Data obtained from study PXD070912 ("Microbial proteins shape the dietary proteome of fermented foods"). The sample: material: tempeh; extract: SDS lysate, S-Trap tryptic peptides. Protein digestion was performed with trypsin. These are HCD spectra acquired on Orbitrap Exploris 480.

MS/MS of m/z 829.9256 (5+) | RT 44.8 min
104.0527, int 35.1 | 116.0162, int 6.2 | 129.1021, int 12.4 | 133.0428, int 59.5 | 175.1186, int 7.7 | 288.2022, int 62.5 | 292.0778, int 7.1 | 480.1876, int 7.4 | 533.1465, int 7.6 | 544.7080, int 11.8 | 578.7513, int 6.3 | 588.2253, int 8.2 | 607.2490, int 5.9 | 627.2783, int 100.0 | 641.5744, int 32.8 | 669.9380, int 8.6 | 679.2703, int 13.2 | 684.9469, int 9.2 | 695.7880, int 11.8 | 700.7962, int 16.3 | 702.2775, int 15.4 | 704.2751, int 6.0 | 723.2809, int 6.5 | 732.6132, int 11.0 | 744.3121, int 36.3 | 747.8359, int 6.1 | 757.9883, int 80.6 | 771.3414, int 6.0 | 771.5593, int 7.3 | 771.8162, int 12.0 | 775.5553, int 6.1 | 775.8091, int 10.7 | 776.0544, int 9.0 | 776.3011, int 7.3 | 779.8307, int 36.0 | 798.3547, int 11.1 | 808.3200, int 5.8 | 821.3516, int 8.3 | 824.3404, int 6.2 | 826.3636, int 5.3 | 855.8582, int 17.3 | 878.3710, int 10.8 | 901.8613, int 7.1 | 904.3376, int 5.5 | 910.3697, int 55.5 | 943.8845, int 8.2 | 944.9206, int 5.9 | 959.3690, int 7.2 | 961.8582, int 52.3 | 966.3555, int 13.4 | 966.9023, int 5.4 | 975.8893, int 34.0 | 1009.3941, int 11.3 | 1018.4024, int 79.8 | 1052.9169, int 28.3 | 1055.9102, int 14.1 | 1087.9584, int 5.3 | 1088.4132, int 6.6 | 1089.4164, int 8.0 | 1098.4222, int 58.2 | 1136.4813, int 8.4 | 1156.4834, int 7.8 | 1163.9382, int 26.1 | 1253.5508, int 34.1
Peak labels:
175.12 y1 +R
288.20 y2 +I
578.75 y9(2+)
1253.55 y10 +P
627.28 y10(2+)
700.80 y11(2+) +M[Oxidation]
779.83 y13(2+) +AS
910.37 y15(2+) +C[Carbamidomethyl]T
607.25 y15(3+)
975.89 y16(2+) +M
1055.91 y17(2+) +C[Carbamidomethyl]
704.28 y17(3+)
959.37 b9
480.19 b9(2+)
1088.41 b10 +E
544.71 b10(2+)
588.23 b11(2+) +S
695.79 b13(2+) +SK
744.31 b14(2+) +P
904.34 b16(2+) +C[Carbamidomethyl]C[Carbamidomethyl]
961.86 b17(2+) +D
641.57 b17(3+)
1018.40 b18(2+) +L
679.27 b18(3+)
1098.42 b19(2+) +C[Carbamidomethyl]
732.61 b19(3+)
1163.94 b20(2+) +M
747.84 y13-64(2+)
821.35 y14-18(2+)
878.37 y15-64(2+)
901.86 y15-17(2+)
943.88 y16-64(2+)
1009.39 b18-18(2+)
1089.42 b19-18(2+)
292.08 int C[Carbamidomethyl]M
533.15 int PC[Carbamidomethyl]C[Carbamidomethyl]D
104.05 imm. M
133.04 imm. C(cam)
Proposed sequence: KSDHSSSDDESSKPC[Carbamidomethyl]C[Carbamidomethyl]DLC[Carbamidomethyl]MC[Carbamidomethyl]TASM[Oxidation]PPQC[Carbamidomethyl]HC[Carbamidomethyl]ADIR
Probability: 0.99
Other contenders: none in contention
Mods: carbamidomethylation on C15, carbamidomethylation on C16, carbamidomethylation on C19, carbamidomethylation on C21, oxidation on M25, carbamidomethylation on C29 and carbamidomethylation on C31
Molecular formula: C158H253N51O64S8
Intensity explained: 74%
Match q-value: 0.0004
Specificity: one end was not made by the enzyme
Order not shown by the fragments: K1-D9, S12-K13, C21-T22, A23-S24, P27-D33